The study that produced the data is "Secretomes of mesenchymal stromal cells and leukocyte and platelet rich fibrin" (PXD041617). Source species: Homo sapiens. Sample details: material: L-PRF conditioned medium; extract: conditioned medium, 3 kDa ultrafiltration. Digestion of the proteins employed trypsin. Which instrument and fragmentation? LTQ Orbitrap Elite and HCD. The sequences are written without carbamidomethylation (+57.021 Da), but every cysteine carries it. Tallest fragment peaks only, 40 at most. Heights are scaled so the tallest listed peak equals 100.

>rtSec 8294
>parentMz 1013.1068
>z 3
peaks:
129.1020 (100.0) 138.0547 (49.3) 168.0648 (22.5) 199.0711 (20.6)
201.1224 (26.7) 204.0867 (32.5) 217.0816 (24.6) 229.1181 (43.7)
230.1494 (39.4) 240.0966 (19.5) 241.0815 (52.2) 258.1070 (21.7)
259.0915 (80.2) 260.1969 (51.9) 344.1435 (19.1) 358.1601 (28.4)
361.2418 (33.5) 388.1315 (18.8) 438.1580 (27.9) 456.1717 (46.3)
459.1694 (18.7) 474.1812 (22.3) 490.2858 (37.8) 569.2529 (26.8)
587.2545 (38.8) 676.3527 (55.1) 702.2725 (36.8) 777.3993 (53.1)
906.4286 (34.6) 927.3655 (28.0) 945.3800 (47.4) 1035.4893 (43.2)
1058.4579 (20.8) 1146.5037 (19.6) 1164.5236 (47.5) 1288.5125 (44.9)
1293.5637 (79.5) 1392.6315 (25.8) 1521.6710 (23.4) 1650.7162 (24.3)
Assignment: EQSELDQDLDDVEEVEEEETGEETKL (near certain)
PTMs: none | Chemical formula: C123H193N29O60 | Monoisotopic mass: 3036.2943 Da | Precursor mass error: +1.4 ppm | Bond coverage: 17 of 25 | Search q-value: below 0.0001 | From protein: Nucleosome assembly protein 1-like 1 (NAP1L1, P55209) | Residues: 8-33 | Protein's organism: Homo sapiens | Specificity: one end was not made by the enzyme | Residues the ladder does not order: E1-Q2, S3-E4, L5-D8, G21-E22, K25-L26
Peak annotations: 199.0711 (SE-H2O internal) | 201.1224 (LD-CO internal) | 217.0816 (SE internal) | 229.1181 (LD internal) | 230.1494 (TK internal) | 240.0966 (b2-H2O) | 241.0815 (b2-NH3) | 258.1070 (b2) | 259.0915 (EE internal) | 260.1969 (y2) | 344.1435 (DLD internal) | 358.1601 (ELD internal) | 361.2418 (y3) | 388.1315 (EEE internal) | 456.1717 (b4-H2O) | 459.1694 (DLDD internal) | 474.1812 (b4) | 490.2858 (y4) | 569.2529 (b5-H2O) | 676.3527 (y6) | 777.3993 (y7) | 906.4286 (y8) | 927.3655 (b8-H2O) | 945.3800 (b8) | 1035.4893 (y9) | 1058.4579 (b9) | 1146.5037 (y10-H2O) | 1164.5236 (y10) | 1288.5125 (b11) | 1293.5637 (y11) | 1392.6315 (y12) | 1521.6710 (y13) | 1650.7162 (y14)